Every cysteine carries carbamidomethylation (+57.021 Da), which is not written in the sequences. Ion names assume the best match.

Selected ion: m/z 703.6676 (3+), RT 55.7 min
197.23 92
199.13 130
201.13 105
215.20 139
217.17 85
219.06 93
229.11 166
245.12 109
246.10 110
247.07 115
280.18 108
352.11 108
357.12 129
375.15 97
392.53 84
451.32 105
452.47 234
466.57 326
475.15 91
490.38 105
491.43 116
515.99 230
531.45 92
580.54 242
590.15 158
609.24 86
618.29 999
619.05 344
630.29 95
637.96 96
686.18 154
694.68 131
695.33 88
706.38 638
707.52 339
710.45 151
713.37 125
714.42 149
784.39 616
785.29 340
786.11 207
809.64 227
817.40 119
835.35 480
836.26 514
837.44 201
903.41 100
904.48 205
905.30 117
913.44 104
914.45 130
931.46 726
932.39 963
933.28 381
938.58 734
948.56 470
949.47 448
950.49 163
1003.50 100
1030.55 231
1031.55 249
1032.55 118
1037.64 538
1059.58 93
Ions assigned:
mz,ion
246.10,y2 +AR
490.38,y4 +ED
913.44,y8
637.96,y11++ +VDF
694.68,y12++ +L
352.11,b3 +TYS
835.35,b8
932.39,b17++
229.11,y2-NH3
630.29,y6-H2O
247.07,b2-H2O
817.40,b8-H2O
1031.55,b10-H2O
1032.55,b10-H2O 13C
Candidate: TYSADLALVDFQHASEDAR
ID confidence: good
Modifications: none
Error: -0.0 ppm
Explained intensity: 19%
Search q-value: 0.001
Species: Mus musculus
Residues whose order the peaks leave open: T1-S3, A4-A7, V9-F11, Q12-S15, E16-D17, A18-R19

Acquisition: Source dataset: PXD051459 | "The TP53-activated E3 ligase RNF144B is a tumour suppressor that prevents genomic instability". The origin of the sample is Mus musculus. Proteolytic enzyme: trypsin. Instrument and fragmentation method: Orbitrap Eclipse, HCD. Fragment m/z values are accurate only to about 0.5.